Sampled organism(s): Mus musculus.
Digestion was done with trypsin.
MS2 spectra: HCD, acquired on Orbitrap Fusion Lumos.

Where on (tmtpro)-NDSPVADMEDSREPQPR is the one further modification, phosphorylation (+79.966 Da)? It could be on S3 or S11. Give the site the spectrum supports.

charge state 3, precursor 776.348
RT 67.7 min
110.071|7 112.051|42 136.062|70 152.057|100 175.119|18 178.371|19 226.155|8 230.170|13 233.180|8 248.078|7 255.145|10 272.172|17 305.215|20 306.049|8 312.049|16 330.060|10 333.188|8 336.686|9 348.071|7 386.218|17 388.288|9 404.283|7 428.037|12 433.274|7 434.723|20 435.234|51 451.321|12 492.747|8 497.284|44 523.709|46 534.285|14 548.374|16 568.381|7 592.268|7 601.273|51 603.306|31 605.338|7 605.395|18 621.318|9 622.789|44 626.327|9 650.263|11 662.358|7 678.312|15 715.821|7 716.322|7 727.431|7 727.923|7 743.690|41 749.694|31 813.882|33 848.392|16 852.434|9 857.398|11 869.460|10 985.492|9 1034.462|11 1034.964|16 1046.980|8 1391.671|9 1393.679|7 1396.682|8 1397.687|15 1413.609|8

Result: site S3, (tmtpro)-NDS(ph)PVADMEDSREPQPR. Compatible with y7 2+ at 435.234, y10 2+ at 622.789 and y14 2+ at 813.882: S3. Not compatible: S11.

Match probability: 99%
Fragment matches:
435.234 y7 2+
622.789 y10 2+
497.284 y4
743.690 precursor-H3PO4 3+
813.882 y14 2+
603.306 b3-H3PO4
305.215 cleaved tag
175.119 y1
272.172 y2
848.392 y15-H3PO4 2+
534.285 b2
255.145 y2-NH3
869.460 y7
852.434 y7-NH3
626.327 y5
985.492 b7-H3PO4
492.747 y8 2+
1413.609 y12-NH3
716.322 y12 2+ 13C
715.821 y12 2+